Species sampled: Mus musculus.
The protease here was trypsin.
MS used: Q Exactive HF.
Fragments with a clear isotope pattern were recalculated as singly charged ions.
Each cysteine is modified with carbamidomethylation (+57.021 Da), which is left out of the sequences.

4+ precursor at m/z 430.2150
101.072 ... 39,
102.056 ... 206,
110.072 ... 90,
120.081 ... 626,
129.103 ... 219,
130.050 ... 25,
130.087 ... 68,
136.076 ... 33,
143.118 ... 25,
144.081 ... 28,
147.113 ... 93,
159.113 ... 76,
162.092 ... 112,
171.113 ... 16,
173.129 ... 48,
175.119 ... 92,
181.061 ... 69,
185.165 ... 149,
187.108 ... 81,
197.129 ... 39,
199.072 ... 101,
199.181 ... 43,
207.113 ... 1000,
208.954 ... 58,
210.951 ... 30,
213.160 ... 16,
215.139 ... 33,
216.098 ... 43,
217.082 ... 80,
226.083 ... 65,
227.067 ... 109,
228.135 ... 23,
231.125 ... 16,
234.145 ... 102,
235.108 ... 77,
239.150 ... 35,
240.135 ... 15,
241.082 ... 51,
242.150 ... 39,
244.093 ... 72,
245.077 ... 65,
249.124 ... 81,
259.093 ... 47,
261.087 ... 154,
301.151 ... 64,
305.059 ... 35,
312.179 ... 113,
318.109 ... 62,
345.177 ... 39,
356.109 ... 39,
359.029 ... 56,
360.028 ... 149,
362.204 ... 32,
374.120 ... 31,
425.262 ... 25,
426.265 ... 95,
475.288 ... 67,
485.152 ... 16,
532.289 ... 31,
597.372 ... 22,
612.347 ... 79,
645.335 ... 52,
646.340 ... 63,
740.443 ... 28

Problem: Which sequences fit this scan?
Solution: SFEDEEIQKHLQSK (99%)

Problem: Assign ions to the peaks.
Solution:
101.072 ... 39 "imm. Q",
102.056 ... 206 "imm. E",
110.072 ... 90 "imm. H",
120.081 ... 626 "imm. F",
129.103 ... 219 "y1-H2O",
130.050 ... 25 "unknown",
130.087 ... 68 "y1-NH3",
136.076 ... 33 "unknown",
143.118 ... 25 "unknown",
144.081 ... 28 "unknown",
147.113 ... 93 "y1",
159.113 ... 76 "unknown",
162.092 ... 112 "unknown",
171.113 ... 16 "unknown",
173.129 ... 48 "unknown",
175.119 ... 92 "unknown",
181.061 ... 69 "unknown",
185.165 ... 149 "unknown",
187.108 ... 81 "unknown",
197.129 ... 39 "unknown",
199.072 ... 101 "unknown",
199.181 ... 43 "unknown",
207.113 ... 1000 "a2",
208.954 ... 58 "unknown",
210.951 ... 30 "unknown",
213.160 ... 16 "unknown",
215.139 ... 33 "unknown",
216.098 ... 43 "int QS",
217.082 ... 80 "int ED-CO",
226.083 ... 65 "unknown",
227.067 ... 109 "int ED-H2O",
228.135 ... 23 "unknown",
231.125 ... 16 "unknown",
234.145 ... 102 "y2",
235.108 ... 77 "b2",
239.150 ... 35 "unknown",
240.135 ... 15 "unknown",
241.082 ... 51 "int EE-H2O",
242.150 ... 39 "int IQ",
244.093 ... 72 "unknown",
245.077 ... 65 "int ED",
249.124 ... 81 "unknown",
259.093 ... 47 "int EE",
261.087 ... 154 "unknown",
301.151 ... 64 "unknown",
305.059 ... 35 "unknown",
312.179 ... 113 "unknown",
318.109 ... 62 "unknown",
345.177 ... 39 "y3-NH3",
356.109 ... 39 "int EDE-H2O",
359.029 ... 56 "unknown",
360.028 ... 149 "unknown",
362.204 ... 32 "y3",
374.120 ... 31 "int EDE",
425.262 ... 25 "unknown",
426.265 ... 95 "unknown",
475.288 ... 67 "y4",
485.152 ... 16 "unknown",
532.289 ... 31 "unknown",
597.372 ... 22 "unknown",
612.347 ... 79 "y5",
645.335 ... 52 "unknown",
646.340 ... 63 "unknown",
740.443 ... 28 "y6"